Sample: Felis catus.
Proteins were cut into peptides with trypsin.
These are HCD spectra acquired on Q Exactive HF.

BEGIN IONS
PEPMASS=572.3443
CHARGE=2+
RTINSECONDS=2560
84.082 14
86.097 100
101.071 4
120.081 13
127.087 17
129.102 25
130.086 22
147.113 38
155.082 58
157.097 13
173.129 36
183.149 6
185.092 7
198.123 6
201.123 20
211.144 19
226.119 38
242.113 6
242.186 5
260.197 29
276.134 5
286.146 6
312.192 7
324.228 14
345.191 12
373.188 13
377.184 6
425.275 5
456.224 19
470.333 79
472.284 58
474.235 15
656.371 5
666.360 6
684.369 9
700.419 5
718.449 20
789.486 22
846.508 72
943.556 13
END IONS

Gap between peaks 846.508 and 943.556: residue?
Gap of 97.048 observed, consistent with residue mass 97.053 for proline (P).

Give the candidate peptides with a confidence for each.
- ISPGAFTPLLK	99%

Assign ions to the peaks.
147.11 y1
260.20 y2
470.33 y4
718.45 y6
789.49 y7
846.51 y8
943.56 y9
472.28 y9^2+
201.12 b2
129.10 y1-18
130.09 y1-17
242.19 y2-18
173.13 a2
127.09 internal PG-28
155.08 internal PG
157.10 internal SP-28
183.15 internal PL-28
185.09 internal SP
211.14 internal PL
226.12 internal PGA
242.11 internal SPG
276.13 internal GAF
312.19 internal TPL
324.23 internal PLL
373.19 internal PGAF
377.18 internal GAFT
425.28 internal TPLL
474.24 internal PGAFT
84.08 K-17 immonium
86.10 L/I immonium
120.08 F immonium

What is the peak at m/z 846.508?
At m/z 846.508 the ion is y8, which denotes the last 8 residues (GAFTPLLK), charge 1+.